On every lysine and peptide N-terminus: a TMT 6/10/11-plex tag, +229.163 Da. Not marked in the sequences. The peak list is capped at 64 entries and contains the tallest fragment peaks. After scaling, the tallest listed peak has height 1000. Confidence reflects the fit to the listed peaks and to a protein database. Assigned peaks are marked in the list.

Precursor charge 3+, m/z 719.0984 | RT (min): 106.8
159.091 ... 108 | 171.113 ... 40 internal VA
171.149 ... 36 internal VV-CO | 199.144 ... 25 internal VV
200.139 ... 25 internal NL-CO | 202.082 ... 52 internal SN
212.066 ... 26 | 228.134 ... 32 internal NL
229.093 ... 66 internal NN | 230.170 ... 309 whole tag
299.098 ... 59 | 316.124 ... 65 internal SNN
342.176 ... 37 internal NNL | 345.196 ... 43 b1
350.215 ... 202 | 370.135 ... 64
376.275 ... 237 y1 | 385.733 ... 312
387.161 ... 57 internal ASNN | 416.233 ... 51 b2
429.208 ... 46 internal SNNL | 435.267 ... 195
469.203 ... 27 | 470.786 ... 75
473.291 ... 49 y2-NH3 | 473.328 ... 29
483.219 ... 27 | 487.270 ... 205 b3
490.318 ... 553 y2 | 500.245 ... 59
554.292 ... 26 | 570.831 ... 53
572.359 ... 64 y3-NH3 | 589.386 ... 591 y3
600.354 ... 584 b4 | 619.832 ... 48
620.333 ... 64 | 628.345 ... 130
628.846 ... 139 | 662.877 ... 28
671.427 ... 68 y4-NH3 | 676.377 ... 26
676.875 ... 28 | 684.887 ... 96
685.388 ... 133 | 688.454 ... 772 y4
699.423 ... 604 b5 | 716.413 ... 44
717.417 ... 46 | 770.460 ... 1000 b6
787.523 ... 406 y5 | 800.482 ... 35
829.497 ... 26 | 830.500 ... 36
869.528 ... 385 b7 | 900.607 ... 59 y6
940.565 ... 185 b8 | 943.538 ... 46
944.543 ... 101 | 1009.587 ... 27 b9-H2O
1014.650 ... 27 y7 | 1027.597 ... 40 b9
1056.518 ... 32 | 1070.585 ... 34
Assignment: DAALVAVASNNLVVVNK (firm, 99%)
Formula: C90[13C]8H169N23[15N]2O28
Precursor mass error: -2.1 ppm
Intensity explained: 74%
Protein's organism: Drosophila melanogaster
Neutral mass: 2154.273 Da
Order not shown by the fragments: none

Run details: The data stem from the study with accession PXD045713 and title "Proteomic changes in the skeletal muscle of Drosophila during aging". Sample species: Drosophila melanogaster. Recorded for this sample: run type: fraction series; strain: w1118; material: thorax (skeletal muscle), male; mixed conditions: age 1 week and 8 weeks; fraction: 2. Digestion protease: trypsin. MS2 spectra: HCD, acquired on Orbitrap Fusion.